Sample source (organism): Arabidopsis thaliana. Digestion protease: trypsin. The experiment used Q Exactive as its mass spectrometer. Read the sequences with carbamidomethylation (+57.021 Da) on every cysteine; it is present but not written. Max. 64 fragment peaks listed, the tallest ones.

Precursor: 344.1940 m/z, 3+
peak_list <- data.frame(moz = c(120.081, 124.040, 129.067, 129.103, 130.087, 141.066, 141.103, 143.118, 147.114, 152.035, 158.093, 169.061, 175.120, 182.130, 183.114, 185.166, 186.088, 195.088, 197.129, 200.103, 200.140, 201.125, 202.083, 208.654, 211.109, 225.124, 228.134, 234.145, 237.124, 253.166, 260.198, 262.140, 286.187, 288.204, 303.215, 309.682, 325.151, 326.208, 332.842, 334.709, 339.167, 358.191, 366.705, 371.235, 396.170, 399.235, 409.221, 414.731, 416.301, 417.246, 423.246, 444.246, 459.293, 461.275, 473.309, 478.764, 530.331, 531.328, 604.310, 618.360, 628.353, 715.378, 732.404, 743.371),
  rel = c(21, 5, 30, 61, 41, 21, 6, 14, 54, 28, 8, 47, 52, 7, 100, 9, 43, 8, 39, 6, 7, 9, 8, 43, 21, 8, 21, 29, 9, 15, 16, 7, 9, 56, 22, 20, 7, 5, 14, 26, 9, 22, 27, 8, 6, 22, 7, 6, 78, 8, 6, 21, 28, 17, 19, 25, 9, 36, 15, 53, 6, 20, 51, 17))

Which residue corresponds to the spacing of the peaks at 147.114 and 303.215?
With a residue mass of 156.101, arginine (R) matches the gap of 156.101.

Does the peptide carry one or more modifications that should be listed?
No, none to report.

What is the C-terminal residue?
K, that is, lysine.

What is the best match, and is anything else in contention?
GQLNSDLRK (99%)

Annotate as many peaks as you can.
416.301  y3
129.103  y1-H2O
147.114  y1
618.360  y5
732.404  y6
169.061  b2-NH3
208.654  y3++
186.088  b2
130.087  y1-NH3
531.328  y4
366.705  y6++
478.764  y8-NH3++
358.191  y6-NH3++
303.215  y2
228.134  internal LN
309.682  y5++
715.378  y6-NH3
286.187  y2-NH3
202.083  internal NS
158.093  a2
200.140  y3-NH3++
423.246  y7++
414.731  y7-NH3++

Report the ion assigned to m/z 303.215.
mz=303.215; ion=y2; description=the last 2 residues (RK), charge 1+